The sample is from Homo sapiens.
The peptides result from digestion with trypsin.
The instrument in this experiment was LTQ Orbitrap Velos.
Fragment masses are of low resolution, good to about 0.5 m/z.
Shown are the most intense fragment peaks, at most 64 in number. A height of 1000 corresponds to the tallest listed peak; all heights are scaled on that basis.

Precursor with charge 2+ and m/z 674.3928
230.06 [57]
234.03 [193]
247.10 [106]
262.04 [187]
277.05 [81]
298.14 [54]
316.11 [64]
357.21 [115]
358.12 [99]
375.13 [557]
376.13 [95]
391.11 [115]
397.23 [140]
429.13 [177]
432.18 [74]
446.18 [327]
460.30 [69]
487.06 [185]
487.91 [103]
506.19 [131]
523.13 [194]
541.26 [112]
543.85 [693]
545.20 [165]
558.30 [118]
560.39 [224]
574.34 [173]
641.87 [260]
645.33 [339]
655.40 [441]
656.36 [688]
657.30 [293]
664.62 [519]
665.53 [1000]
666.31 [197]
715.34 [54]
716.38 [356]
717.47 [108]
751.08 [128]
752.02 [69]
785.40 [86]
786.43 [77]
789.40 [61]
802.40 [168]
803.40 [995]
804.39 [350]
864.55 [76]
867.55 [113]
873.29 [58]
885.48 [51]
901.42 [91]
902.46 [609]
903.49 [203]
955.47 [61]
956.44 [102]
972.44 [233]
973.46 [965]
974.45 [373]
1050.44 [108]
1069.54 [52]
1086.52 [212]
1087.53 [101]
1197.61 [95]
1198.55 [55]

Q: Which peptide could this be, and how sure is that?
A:
- NFIAVSAANR[Label:13C(6)]FK[Label:2H(4)]	99%

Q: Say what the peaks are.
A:
ion	m/z
a2	234.03
b2	262.04
y2	298.14
b3-H2O	357.21
b3	375.13
b3 isotope	376.13
b4-NH3	429.13
b4	446.18
y3	460.30
y10++	543.85
b5	545.20
y4	574.34
y5	645.33
p-H2O++	665.53
y6	716.38
y6 isotope	717.47
y7-H2O	785.40
y7	803.40
y7 isotope	804.39
y8-NH3	885.48
y8	902.46
y8 isotope	903.49
y9-H2O	955.47
y9-NH3	956.44
y9	973.46
y9 isotope	974.45
b10	1050.44
y10-NH3	1069.54
y10	1086.52
y10 isotope	1087.53
b11	1197.61
b11 isotope	1198.55

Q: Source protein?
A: Myosin light chain kinase 2, skeletal/cardiac muscle (MYLK2, Q9H1R3), residues 572 to 583.